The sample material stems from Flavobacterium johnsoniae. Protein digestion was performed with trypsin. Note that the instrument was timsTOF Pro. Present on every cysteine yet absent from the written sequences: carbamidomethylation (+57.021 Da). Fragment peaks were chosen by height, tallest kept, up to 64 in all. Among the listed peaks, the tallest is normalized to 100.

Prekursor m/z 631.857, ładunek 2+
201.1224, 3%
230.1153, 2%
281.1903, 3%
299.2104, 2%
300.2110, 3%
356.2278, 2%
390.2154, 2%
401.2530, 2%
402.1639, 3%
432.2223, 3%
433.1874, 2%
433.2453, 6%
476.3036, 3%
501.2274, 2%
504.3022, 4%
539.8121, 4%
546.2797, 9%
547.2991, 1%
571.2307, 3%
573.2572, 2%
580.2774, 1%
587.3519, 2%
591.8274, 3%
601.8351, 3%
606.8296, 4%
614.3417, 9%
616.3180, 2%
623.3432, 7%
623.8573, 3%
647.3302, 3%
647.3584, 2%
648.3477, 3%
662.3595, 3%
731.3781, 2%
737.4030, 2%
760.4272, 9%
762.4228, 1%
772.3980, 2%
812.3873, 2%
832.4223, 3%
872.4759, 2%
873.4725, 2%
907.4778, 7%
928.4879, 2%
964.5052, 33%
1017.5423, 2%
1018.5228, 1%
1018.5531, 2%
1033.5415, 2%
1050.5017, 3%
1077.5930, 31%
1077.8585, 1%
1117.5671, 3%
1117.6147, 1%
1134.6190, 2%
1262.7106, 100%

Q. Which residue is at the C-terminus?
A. Lysine, i.e. K.

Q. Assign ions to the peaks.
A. y5 (546.2797); y6 +T (647.3302); y7 +L (760.4272); y8 +F (907.4778); y9 +G (964.5052); y10 +L (1077.5930); b3 +GKL (299.2104); b4 +G (356.2278); b10 (1017.5423); precursor-NH3²⁺ (623.3432); precursor (1262.7106); b10 isotope (1018.5531)

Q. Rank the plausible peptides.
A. GKLGFLTNGEVK
Chance of being right: 0.99